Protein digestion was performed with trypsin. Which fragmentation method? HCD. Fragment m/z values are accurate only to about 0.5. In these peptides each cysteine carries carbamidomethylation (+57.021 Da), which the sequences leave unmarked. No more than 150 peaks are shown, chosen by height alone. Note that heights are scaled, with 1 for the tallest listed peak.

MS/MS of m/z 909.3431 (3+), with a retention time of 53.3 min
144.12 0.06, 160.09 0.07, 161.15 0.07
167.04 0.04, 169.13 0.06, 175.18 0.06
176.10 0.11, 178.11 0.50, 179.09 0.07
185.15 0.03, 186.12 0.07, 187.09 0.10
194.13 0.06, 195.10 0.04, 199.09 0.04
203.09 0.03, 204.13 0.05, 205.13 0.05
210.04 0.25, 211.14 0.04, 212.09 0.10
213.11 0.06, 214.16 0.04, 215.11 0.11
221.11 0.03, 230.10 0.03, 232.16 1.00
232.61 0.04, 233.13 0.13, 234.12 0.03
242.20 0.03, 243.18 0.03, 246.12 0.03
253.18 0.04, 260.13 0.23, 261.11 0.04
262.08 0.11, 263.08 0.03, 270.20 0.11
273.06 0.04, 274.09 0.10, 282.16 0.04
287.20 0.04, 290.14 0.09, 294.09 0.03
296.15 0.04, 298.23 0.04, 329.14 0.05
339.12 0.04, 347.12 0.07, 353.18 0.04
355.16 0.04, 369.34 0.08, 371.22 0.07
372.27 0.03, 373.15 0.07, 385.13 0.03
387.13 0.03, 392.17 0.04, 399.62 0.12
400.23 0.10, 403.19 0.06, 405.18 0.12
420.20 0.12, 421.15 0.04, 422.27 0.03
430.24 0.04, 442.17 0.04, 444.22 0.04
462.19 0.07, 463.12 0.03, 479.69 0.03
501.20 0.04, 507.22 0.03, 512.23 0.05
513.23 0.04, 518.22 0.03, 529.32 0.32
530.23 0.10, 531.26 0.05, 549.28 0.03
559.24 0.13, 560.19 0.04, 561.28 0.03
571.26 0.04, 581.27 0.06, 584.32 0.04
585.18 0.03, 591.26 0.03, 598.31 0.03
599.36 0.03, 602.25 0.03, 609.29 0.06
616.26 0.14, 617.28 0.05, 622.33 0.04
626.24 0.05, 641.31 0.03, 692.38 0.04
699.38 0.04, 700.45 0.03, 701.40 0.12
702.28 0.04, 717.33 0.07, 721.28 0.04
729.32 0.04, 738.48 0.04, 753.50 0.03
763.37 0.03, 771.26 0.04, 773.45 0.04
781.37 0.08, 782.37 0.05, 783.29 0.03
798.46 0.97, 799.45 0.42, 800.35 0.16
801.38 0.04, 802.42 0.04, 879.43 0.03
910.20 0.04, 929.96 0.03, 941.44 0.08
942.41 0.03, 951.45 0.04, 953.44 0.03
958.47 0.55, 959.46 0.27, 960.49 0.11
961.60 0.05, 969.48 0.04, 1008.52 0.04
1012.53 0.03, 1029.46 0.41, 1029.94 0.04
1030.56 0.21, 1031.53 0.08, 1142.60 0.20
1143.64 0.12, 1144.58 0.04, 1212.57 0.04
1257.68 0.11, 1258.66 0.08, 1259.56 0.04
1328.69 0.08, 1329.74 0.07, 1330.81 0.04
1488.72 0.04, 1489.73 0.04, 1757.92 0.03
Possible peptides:
- CVCEDGFTGPDCADLACPGDCHGR [secure]
Modifications: only the fixed ones; Monoisotopic mass: 2725.0084 Da; Intensity explained: 47%; Cleavages seen: 17 of 23; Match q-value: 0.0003; Measured neutral mass: 2725.007 Da; Residues the ladder does not order: C1-V2, D5-G6, G9-D11, G19-D20, H22-G23
Interpreted peaks: {"175.18": "y1+", "215.11": "y2-NH3+", "232.16": "y2+ or a2+", "242.20": "b2-H2O+", "260.13": "b2+", "369.34": "y3+", "392.17": "a3+", "399.62": "y7++", "420.20": "b3+", "421.15": "b3+ M+1", "529.32": "y4+", "530.23": "y4+ M+1", "549.28": "b4+", "701.40": "y6+", "702.28": "y6+ M+1", "721.28": "b6+", "781.37": "y7-NH3+", "782.37": "y7-NH3+ M+1", "798.46": "y7+", "799.45": "y7+ M+1", "879.43": "y16++", "929.96": "y17++", "951.45": "b8-H2O+", "958.47": "y8+", "959.46": "y8+ M+1", "969.48": "b8+", "1029.46": "y9+", "1142.60": "y10+", "1143.64": "y10+ M+1", "1257.68": "y11+", "1258.66": "y11+ M+1", "1328.69": "y12+", "1329.74": "y12+ M+1", "1488.72": "y13+", "1489.73": "y13+ M+1"}